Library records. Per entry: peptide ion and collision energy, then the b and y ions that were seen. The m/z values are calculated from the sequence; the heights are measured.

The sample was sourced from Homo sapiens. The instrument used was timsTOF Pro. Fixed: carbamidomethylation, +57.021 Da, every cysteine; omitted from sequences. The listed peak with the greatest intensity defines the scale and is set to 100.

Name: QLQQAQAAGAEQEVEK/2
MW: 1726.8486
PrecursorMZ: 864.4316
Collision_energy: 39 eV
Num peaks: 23
276.155 43 y2
370.208 52 b3
375.224 50 y3
498.267 65 b4
504.266 50 y4
569.304 58 b5
632.325 51 y5
697.363 46 b6
761.368 29 y6
768.400 100 b7
832.405 33 y7
839.437 57 b8
889.426 50 y8
896.458 38 b9
960.463 69 y9
967.496 29 b10
1031.500 33 y10
1096.538 28 b11
1159.559 5 y11
1230.596 27 y12
1358.655 38 y13
1452.708 25 b14
1486.713 34 y14

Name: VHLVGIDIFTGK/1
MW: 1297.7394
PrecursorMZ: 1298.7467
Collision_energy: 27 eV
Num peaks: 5
449.287 81 b4
680.361 45 y6
734.420 45 b7
793.445 100 y7
1095.620 64 b10

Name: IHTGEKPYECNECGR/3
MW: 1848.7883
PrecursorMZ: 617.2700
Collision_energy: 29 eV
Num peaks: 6
521.214 79 y4
795.287 100 y6
800.330 47 y13++
924.330 51 y7
1087.393 77 y8
1184.446 50 y9

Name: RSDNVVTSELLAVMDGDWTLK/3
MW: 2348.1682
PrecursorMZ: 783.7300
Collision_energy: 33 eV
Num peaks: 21
244.140 80 b2
361.245 45 y3
494.738 61 b9++
547.324 54 y4
551.280 73 b10++
572.279 55 b5
607.822 100 b11++
643.341 72 b12++
671.347 69 b6
692.875 61 b13++
719.372 78 y6
772.395 39 b7
834.399 86 y7
859.427 96 b8
965.440 66 y8
988.469 83 b9
1064.508 58 y9
1101.553 7 b10
1135.545 54 y10
1214.638 61 b11
1285.675 20 b12

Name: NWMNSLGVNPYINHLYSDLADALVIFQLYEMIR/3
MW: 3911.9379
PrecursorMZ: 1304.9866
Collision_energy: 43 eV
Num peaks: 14
301.130 84 b2
419.243 17 y3
546.213 54 b4
548.286 100 y4
550.284 63 y8++
711.349 65 y5
824.433 81 y6
902.419 92 b8
952.492 70 y7
1099.560 45 y8
1212.645 52 y9
1301.623 73 b23++
1351.158 50 b24++
1407.700 79 b25++

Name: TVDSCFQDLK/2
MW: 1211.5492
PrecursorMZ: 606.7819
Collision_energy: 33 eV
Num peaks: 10
260.197 68 y2
316.150 52 b3
375.224 48 y3
403.182 44 b4
503.282 37 y4
650.351 29 y5
810.381 49 y6
897.413 89 y7
1012.440 100 y8
1111.509 6 y9

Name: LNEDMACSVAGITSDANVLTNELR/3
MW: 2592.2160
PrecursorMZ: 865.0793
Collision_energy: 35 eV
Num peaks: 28
288.203 45 y2
357.177 62 b3
417.246 76 y3
472.204 48 b4
531.289 84 y4
603.244 38 b5
616.318 39 y11++
632.336 74 y5
666.841 48 y12++
674.281 100 b6
745.420 95 y6
787.413 83 y15++
834.312 47 b7
836.947 58 y16++
844.489 52 y7
921.344 26 b8
958.532 100 y8
960.478 38 y18++
1020.412 77 b9
1029.569 74 y9
1091.450 31 b10
1144.596 42 y10
1148.471 14 b11
1231.628 36 y11
1261.555 85 b12
1332.675 63 y12
1502.781 68 y14
1573.818 39 y15

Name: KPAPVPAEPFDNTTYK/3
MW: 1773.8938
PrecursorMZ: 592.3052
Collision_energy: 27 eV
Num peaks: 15
297.192 45 b3
394.245 51 b4
493.235 100 y8++
493.313 82 b5
512.271 48 y4
626.314 66 y5
641.801 83 y11++
661.403 27 b7
741.341 28 y6
790.446 51 b8
888.410 11 y7
985.463 61 y8
1034.567 13 b10
1114.505 22 y9
1185.542 18 y10

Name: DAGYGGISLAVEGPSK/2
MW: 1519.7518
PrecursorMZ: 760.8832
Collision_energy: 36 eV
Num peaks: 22
244.093 30 b3
331.198 24 y3
388.219 35 y4
407.156 10 b4
464.178 12 b5
517.262 41 y5
521.199 49 b6
616.330 34 y6
634.283 20 b7
687.367 8 y7
721.315 15 b8
800.451 44 y8
834.399 11 b9
887.483 100 y9
905.436 11 b10
1000.567 14 y10
1004.505 19 b11
1057.589 29 y11
1114.610 72 y12
1133.547 13 b12
1277.674 8 y13
1334.695 11 y14

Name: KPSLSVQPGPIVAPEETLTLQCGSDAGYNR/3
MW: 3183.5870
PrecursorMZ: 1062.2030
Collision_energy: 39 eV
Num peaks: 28
289.162 91 y2
452.225 81 y3
509.247 78 y4
552.824 98 b11++
564.230 92 y10++
580.284 67 y5
620.772 100 y11++
637.877 73 b13++
695.311 46 y6
740.430 75 b7
782.343 46 y7
815.446 84 b16++
839.364 19 y8
894.504 55 b9
922.512 60 b18++
955.931 66 y17++
973.036 72 b19++
991.450 87 y18++
999.395 62 y9
1093.607 55 b21++
1127.453 77 y10
1173.622 72 b22++
1203.710 25 b12
1223.089 39 y23++
1240.537 35 y11
1274.747 41 b13
1338.681 47 b26++
1341.585 65 y12

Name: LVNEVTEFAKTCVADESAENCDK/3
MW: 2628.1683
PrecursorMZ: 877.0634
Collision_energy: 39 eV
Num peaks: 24
456.245 100 b4
536.213 59 y4
555.314 48 b5
569.719 69 y10++
656.361 68 b6
665.256 31 y5
696.845 51 b12++
736.293 47 y6
785.404 69 b7
813.840 85 y14++
823.325 69 y7
849.359 67 y15++
922.893 68 y16++
952.368 51 y8
987.414 68 y17++
1037.938 80 y18++
1067.395 64 y9
1087.472 43 y19++
1138.432 28 y10
1151.994 57 y20++
1209.015 62 y21++
1237.500 61 y11
1258.549 54 y22++
1491.751 27 b13

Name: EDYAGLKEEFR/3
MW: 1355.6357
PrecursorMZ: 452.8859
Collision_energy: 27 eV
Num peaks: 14
322.187 27 y2
354.687 44 y5++
411.229 41 y6++
439.740 50 y7++
451.230 46 y3
453.714 43 b8++
475.259 51 y8++
580.273 100 y4
614.304 27 y10++
708.367 64 y5
777.378 17 b7
821.452 22 y6
878.473 43 y7
949.510 25 y8

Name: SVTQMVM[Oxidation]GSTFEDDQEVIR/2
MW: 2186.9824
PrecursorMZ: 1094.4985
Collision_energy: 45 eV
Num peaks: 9
416.214 84 b4
547.254 67 b5
644.373 82 y5
646.323 81 b6
793.358 100 b7
874.427 53 y7
937.412 49 b9
1251.585 88 y10
1542.674 63 y13